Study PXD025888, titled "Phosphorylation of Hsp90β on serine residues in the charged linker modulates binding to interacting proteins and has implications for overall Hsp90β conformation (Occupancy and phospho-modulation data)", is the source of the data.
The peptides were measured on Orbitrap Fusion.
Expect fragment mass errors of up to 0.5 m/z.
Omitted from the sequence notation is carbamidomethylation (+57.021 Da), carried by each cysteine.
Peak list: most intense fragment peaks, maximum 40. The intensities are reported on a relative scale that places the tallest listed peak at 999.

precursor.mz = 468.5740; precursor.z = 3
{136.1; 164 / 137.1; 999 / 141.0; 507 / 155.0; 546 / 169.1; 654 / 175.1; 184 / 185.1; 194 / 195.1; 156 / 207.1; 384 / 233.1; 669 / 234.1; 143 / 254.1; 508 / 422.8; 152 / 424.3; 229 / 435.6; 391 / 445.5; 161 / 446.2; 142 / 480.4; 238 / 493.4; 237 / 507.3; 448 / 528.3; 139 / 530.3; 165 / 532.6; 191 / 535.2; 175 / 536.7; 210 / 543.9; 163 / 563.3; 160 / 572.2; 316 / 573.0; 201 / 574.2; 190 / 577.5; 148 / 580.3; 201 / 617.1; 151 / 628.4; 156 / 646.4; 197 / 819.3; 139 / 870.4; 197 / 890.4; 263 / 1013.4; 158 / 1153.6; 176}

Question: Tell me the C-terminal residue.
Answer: K, that is, lysine.

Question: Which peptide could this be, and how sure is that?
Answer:
1. M[Oxidation]IASDSHR[Label:13C(6)15N(4)]PEVK[Label:13C(6)15N(2)], 0.99

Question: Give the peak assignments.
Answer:
155.0  y(1)
254.1  y(2)
480.4  y(4)
646.4  y(5)
870.4  y(7)
435.6  y(7)²⁺
493.4  y(8)²⁺
536.7  y(9)²⁺
572.2  y(10)²⁺
137.1  y(1)-H2O
563.3  y(10)-H2O²⁺
233.1  a(2)

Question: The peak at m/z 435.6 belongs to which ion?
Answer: The peak at m/z 435.6 is the ion y(7)²⁺, which here means the last 7 residues (SHRPEVK), charge 2+.

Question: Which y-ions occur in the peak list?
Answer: y1, y2, y4, y5, y7, y8, y9 and y10.

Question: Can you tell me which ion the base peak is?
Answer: m/z 137.1 is assigned as y(1)-H2O, that is, the last residue (K), charge 1+ after loss of water.

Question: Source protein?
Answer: Bcl-2-associated transcription factor 1 (BCLAF1, Q9NYF8), residues 537 to 548.